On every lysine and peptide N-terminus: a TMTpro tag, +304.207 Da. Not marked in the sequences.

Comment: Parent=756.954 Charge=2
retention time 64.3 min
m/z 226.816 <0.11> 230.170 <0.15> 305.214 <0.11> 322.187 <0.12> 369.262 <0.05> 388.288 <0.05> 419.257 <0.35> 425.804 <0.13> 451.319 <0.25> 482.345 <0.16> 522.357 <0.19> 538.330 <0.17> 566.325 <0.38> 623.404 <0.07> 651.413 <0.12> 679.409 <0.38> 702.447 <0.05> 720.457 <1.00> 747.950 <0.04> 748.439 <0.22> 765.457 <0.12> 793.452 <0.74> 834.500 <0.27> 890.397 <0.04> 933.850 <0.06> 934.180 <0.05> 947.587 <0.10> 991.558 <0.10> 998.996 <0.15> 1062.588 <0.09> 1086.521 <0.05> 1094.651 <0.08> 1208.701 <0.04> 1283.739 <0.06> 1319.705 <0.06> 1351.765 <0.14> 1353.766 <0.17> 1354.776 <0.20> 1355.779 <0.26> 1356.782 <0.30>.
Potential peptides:
- NFLNPTAK - 99%
Modifications: only the fixed ones
Molecular formula: C57[13C]14H115N13[15N]4O18
Intensity explained: 67%
Backbone bonds with an ion: 7 of 7
Taxon: Bdellovibrio bacteriovorus
Neutral mass: 1511.893 Da
Residues whose order the peaks leave open: none
Annotated peaks:
305.21: cleaved tag
419.26: b1
451.32: y1
522.36: y2
538.33: a2
566.33: b2
623.40: y3
651.41: a3
679.41: b3
702.45: y4-H2O
720.46: y4
747.95: precursor-H2O(2+)
748.44: precursor-NH3(2+)
765.46: a4
793.45: b4
834.50: y5
947.59: y6
991.56: b6
1062.59: b7
1094.65: y7

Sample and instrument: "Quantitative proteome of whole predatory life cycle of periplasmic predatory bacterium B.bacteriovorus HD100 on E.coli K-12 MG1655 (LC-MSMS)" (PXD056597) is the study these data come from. Taxon: Bdellovibrio bacteriovorus HD100. The study measures the proteome of the predatory bacterium Bdellovibrio bacteriovorus HD100 across its whole predatory life cycle on Escherichia coli K-12 MG1655 prey, sampling from 15 min to 7 h after mixing, plus attack-phase predator and prey-only controls. Each biological replicate (five in total) was TMTpro 18-plex labelled with a pooled reference, then fractionated at high pH before LC-MS/MS. Protease used: trypsin. The measurements were made on Orbitrap Fusion Lumos.